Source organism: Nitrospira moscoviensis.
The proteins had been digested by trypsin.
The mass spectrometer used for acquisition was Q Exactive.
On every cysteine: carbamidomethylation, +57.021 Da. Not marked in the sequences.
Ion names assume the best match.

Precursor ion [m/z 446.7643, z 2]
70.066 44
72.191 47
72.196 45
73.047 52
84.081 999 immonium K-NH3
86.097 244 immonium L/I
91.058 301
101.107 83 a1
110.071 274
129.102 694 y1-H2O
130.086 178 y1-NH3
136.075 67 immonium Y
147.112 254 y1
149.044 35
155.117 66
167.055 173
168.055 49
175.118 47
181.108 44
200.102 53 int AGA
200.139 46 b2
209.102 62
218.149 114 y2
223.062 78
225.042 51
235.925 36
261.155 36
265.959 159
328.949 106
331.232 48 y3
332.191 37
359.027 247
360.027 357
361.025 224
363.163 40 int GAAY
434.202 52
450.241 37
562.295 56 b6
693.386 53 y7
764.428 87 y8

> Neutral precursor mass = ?
(m/z − 1.00728) × 2 = 891.514 Da.

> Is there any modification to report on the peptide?
No, there is none to report.

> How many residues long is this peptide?
Length: 9 residues.

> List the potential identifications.
KAGAAYLAK
Assignment confidence: 99%

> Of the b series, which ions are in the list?
b2 and b6.